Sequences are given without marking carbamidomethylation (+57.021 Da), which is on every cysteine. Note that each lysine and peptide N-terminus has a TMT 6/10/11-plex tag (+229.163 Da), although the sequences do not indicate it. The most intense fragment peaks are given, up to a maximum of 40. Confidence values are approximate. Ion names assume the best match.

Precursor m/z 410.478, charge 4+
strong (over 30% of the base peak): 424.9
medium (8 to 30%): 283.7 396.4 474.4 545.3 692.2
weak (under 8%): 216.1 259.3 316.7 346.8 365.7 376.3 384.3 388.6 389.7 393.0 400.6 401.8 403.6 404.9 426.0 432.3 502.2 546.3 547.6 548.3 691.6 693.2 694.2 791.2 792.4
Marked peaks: 283.7 [y(7)+++]; 316.7 [y(8)+++]; 376.3 [y(6)++]; 396.4 [b(5)++]; 424.9 [y(7)++]; 474.4 [y(8)++]; 545.3 [b(3)]; 546.3 [b(3) isotope]; 547.6 [y(9)++]; 692.2 [b(4)]; 693.2 [b(4) isotope]; 791.2 [b(5)]; 792.4 [b(5) isotope]
Top candidate: DSLFVPHRPGER, 90%
Mods: only the fixed ones | Explained intensity: 80% | Bond coverage: 4 of 11 | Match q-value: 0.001 | Measured neutral mass: 1637.883 Da | Stretches of unproven order: D1-L3, H7-R12

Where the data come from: Sampled organism(s): Mus musculus. Lysates acetone precipitated, reduced, alkylated, trypsin digested, TMT labelled and mixed, high pH reversed-phase fractionated into 24 concatenated fractions; nanoLC C18 on Orbitrap Fusion Lumos in SPS-MS3 mode. The enzyme used for digestion was trypsin. The spectra were recorded with CID fragmentation. MS2 resolution: low (0.5 m/z tolerance).